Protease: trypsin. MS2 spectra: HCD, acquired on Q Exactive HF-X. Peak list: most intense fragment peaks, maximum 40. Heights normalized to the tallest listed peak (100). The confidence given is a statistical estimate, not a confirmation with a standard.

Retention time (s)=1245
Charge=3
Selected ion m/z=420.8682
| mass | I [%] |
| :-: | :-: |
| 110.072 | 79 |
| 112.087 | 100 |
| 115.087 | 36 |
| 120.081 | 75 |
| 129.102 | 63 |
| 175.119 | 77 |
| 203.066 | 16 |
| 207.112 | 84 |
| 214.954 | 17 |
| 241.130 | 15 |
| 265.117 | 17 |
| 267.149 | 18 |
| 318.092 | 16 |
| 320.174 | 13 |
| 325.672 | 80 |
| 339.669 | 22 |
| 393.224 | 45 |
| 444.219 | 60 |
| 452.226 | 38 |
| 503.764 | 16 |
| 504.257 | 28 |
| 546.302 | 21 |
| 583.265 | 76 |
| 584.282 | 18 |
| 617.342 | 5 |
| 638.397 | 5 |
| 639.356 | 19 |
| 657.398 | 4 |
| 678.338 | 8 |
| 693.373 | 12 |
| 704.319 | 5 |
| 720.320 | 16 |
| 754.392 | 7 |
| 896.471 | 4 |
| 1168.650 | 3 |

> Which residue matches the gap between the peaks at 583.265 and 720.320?
The separation is 137.055, consistent with histidine (H) at residue mass 137.059.

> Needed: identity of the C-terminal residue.
R, arginine.

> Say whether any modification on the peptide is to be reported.
Negative.

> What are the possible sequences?
GRETPHMNYR [near certain, 99%]

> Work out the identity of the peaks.
110.072 (imm. H), 112.087 (imm. R-NH3), 175.119 (y1), 320.174 (y2-H2O), 339.669 (b6++), 444.219 (b4), 452.226 (y3), 583.265 (y4), 678.338 (b6), 720.320 (y5)

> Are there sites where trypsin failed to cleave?
The enzyme failed to cut after R2, giving a count of 1.

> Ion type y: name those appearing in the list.
y1, y3, y4 and y5.